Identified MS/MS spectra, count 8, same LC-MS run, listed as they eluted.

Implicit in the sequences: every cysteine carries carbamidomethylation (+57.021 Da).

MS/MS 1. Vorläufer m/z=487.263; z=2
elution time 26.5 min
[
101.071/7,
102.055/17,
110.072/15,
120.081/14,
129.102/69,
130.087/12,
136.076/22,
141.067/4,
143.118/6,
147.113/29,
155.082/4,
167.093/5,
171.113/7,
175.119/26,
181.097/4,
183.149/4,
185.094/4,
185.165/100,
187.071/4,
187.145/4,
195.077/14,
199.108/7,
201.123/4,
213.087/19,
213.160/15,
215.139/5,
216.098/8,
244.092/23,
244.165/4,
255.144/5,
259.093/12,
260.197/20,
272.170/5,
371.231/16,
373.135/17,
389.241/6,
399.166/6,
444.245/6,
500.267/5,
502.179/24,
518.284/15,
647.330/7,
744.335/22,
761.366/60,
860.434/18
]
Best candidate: LVNEEELK
Probability correct: 0.99
Modified residues: none | Theoretical neutral mass: 972.5128 Da | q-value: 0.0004 | Neutral mass: 972.511 Da
Assigned peaks:
m/z 185.17: a2
m/z 129.10: y1-H2O
m/z 761.37: y6
m/z 147.11: y1
m/z 502.18: int. NEEE
m/z 244.09: int. NE
m/z 744.34: y6-NH3
m/z 260.20: y2
m/z 860.43: y7
m/z 373.14: int. NEE
m/z 102.06: E immonium
m/z 371.23: y3-H2O
m/z 518.28: y4
m/z 213.16: b2
m/z 259.09: int. EE
m/z 130.09: y1-NH3
m/z 216.10: int. NE-CO
m/z 647.33: y5
m/z 389.24: y3
m/z 500.27: y4-H2O

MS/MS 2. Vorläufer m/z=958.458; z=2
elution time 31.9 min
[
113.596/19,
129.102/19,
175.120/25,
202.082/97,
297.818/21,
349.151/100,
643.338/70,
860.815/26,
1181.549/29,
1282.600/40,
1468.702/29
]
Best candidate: SNFVSVTGAGESHPVADNK
Probability correct: 0.90
Modified residues: none | Theoretical neutral mass: 1914.9072 Da | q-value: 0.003 | Neutral mass: 1914.901 Da
Assigned peaks:
m/z 349.15: b3
m/z 202.08: b2
m/z 643.34: y6
m/z 1282.60: y13
m/z 1468.70: y15
m/z 1181.55: y12
m/z 129.10: y1-H2O

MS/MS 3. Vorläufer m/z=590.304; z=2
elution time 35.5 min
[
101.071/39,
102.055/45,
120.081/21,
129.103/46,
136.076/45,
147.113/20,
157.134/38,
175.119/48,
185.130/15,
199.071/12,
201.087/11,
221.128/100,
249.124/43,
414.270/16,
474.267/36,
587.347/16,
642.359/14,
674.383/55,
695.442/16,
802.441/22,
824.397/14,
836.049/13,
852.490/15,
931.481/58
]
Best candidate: TFEQSITTPR
Probability correct: 0.99
Modified residues: none | Theoretical neutral mass: 1178.5932 Da | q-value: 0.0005 | Neutral mass: 1178.593 Da
Assigned peaks:
m/z 221.13: a2
m/z 931.48: y8
m/z 674.38: y6
m/z 175.12: y1
m/z 102.06: E immonium
m/z 249.12: b2
m/z 101.07: Q immonium
m/z 474.27: y4
m/z 802.44: y7
m/z 120.08: F immonium
m/z 587.35: y5

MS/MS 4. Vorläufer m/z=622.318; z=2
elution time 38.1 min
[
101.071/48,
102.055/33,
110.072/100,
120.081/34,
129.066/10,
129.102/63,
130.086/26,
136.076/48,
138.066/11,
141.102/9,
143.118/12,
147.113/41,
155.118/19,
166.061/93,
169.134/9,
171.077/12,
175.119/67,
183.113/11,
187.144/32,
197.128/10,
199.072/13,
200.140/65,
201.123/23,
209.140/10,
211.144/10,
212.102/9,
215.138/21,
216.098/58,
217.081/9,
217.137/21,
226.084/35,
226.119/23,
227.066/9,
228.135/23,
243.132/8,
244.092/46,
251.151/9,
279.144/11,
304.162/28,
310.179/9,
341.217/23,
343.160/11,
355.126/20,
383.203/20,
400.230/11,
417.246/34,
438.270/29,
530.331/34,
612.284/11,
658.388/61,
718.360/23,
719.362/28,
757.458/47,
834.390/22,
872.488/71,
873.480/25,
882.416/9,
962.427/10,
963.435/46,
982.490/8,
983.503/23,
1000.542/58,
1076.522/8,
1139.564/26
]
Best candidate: NEQDVQLLER
Probability correct: 0.99
Modified residues: none | Theoretical neutral mass: 1242.6204 Da | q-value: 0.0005 | Neutral mass: 1242.621 Da
Assigned peaks:
m/z 872.49: y7
m/z 175.12: y1
m/z 658.39: y5
m/z 216.10: a2
m/z 1000.54: y8
m/z 101.07: Q immonium
m/z 757.46: y6
m/z 244.09: b2
m/z 226.08: b2-H2O
m/z 417.25: y3
m/z 530.33: y4
m/z 102.06: E immonium
m/z 304.16: y2
m/z 341.22: int. VQL
m/z 355.13: b3-NH3
m/z 343.16: int. QDV
m/z 227.07: b2-NH3

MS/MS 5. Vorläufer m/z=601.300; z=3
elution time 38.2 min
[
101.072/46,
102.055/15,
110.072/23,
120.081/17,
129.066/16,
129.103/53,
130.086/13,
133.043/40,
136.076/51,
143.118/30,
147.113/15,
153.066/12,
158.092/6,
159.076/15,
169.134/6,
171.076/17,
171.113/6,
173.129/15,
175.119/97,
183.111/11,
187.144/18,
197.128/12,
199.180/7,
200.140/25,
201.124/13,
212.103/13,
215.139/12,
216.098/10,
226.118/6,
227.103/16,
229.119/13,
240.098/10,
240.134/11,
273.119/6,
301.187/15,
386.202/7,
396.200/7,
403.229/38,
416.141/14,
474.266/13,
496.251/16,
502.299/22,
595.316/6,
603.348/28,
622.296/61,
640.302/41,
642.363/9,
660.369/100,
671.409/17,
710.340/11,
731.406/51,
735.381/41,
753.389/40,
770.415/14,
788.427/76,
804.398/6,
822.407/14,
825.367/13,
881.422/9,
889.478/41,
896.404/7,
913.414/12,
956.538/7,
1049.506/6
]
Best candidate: EQRPELCTGAGTVLDR
Probability correct: 0.99
Modified residues: only the fixed ones | Theoretical neutral mass: 1800.8788 Da | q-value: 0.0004 | Neutral mass: 1800.878 Da
Assigned peaks:
m/z 660.37: y6
m/z 175.12: y1
m/z 788.43: y8
m/z 622.30: b5-H2O
m/z 731.41: y7
m/z 101.07: Q immonium
m/z 640.30: b5
m/z 889.48: y9
m/z 735.38: b6-H2O
m/z 753.39: b6
m/z 133.04: C(cam) immonium
m/z 403.23: y3
m/z 603.35: y5
m/z 502.30: y4
m/z 129.07: int. GA
m/z 227.10: int. PE
m/z 102.06: a1
m/z 173.13: int. TV-CO
m/z 159.08: int. TG
m/z 770.42: y8-H2O
m/z 201.12: int. TV
m/z 229.12: int. LD
m/z 913.41: b7
m/z 183.11: int. TV-H2O
m/z 240.10: b2-H2O
m/z 642.36: y6-H2O
m/z 396.20: b3-H2O
m/z 386.20: y3-NH3
m/z 158.09: y1-NH3
m/z 273.12: y2-NH3
m/z 1049.51: y10

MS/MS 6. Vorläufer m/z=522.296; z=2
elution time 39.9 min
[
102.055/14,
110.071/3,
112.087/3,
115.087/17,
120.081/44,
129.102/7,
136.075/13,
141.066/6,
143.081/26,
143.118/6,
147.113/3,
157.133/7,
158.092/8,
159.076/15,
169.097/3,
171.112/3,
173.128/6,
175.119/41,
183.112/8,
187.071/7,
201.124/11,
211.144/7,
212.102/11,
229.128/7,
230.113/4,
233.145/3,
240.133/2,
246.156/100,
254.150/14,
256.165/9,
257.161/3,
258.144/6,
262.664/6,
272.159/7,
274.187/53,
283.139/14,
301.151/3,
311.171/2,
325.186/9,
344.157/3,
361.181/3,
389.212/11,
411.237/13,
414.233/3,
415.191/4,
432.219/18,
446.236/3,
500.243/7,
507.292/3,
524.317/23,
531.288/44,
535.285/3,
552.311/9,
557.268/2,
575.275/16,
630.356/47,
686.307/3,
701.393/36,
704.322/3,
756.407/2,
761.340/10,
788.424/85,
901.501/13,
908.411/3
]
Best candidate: AALSAVVADAR
Probability correct: 0.99
Modified residues: none | Theoretical neutral mass: 1042.5771 Da | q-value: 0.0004 | Neutral mass: 1042.577 Da
Assigned peaks:
m/z 246.16: y2
m/z 788.42: y8
m/z 630.36: y6
m/z 531.29: y5
m/z 175.12: y1
m/z 701.39: y7
m/z 143.08: b2
m/z 432.22: y4
m/z 115.09: a2
m/z 159.08: int. SA
m/z 254.15: int. ALS-H2O
m/z 901.50: y9
m/z 201.12: int. LS
m/z 325.19: b4-H2O
m/z 256.17: b3
m/z 183.11: int. LS-H2O
m/z 158.09: y1-NH3
m/z 272.16: int. ALS
m/z 229.13: y2-NH3
m/z 187.07: int. AD
m/z 173.13: int. LS-CO
m/z 141.07: int. SA-H2O
m/z 143.12: int. AV-CO
m/z 258.14: int. SAV
m/z 415.19: y4-NH3
m/z 361.18: y3
m/z 344.16: y3-NH3
m/z 171.11: int. AV
m/z 112.09: R-NH3 immonium
m/z 414.23: b5
m/z 240.13: int. SAV-H2O

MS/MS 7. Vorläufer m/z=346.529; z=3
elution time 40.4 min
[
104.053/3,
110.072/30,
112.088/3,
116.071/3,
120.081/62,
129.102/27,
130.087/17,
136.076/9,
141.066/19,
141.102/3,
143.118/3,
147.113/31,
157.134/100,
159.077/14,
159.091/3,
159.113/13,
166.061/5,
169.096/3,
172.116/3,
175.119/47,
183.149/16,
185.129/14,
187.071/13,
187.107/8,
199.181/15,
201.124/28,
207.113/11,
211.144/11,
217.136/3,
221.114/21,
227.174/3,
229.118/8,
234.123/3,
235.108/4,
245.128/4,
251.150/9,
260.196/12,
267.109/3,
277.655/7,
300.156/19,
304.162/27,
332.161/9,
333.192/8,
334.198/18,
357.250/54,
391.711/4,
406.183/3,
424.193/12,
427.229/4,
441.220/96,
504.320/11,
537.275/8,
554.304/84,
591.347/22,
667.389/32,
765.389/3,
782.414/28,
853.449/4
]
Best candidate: ALADIIHER
Probability correct: 0.99
Modified residues: none | Theoretical neutral mass: 1036.5665 Da | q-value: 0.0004 | Neutral mass: 1036.565 Da
Assigned peaks:
m/z 157.13: a2
m/z 441.22: y3
m/z 554.30: y4
m/z 175.12: y1
m/z 667.39: y5
m/z 110.07: H immonium
m/z 201.12: int. DI-CO
m/z 782.41: y6
m/z 304.16: y2
m/z 221.11: y3(2+)
m/z 300.16: int. LAD
m/z 334.20: y5(2+)
m/z 199.18: int. II-CO
m/z 159.08: int. AD-CO
m/z 185.13: b2
m/z 187.07: int. AD
m/z 424.19: y3-NH3
m/z 251.15: int. IH
m/z 229.12: int. DI
m/z 537.28: y4-NH3
m/z 277.66: y4(2+)
m/z 427.23: y7(2+)
m/z 853.45: y7
m/z 391.71: y6(2+)
m/z 765.39: y6-NH3
m/z 267.11: int. HE
m/z 112.09: R-NH3 immonium
m/z 227.17: int. II

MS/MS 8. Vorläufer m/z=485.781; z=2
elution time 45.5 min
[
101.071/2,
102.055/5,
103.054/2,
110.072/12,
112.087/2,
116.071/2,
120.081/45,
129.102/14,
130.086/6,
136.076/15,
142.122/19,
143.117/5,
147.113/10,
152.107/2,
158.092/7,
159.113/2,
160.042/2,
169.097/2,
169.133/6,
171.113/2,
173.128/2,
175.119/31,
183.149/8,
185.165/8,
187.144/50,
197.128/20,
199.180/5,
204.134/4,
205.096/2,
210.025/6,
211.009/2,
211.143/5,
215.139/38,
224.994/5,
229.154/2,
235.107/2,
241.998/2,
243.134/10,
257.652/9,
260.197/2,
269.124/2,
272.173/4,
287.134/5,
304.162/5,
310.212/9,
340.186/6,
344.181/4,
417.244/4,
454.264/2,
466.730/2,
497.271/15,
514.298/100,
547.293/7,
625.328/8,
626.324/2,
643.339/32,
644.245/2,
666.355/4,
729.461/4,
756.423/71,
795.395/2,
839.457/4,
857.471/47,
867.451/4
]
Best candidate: ITLEPLER
Probability correct: 0.99
Modified residues: none | Theoretical neutral mass: 969.5495 Da | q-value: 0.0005 | Neutral mass: 969.547 Da
Assigned peaks:
m/z 514.30: y4
m/z 756.42: y6
m/z 187.14: a2
m/z 857.47: y7
m/z 215.14: b2
m/z 643.34: y5
m/z 175.12: y1
m/z 197.13: b2-H2O
m/z 497.27: y4-NH3
m/z 243.13: int. LE
m/z 310.21: b3-H2O
m/z 257.65: y4(2+)
m/z 625.33: y5-H2O
m/z 183.15: int. PL-CO
m/z 158.09: y1-NH3
m/z 340.19: int. LEP
m/z 102.06: E immonium
m/z 211.14: int. PL
m/z 287.13: y2-NH3
m/z 304.16: y2
m/z 839.46: y7-H2O
m/z 417.24: y3
m/z 344.18: int. TLE
m/z 112.09: R-NH3 immonium

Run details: Digestion was done with trypsin. These are HCD spectra acquired on Q Exactive HF.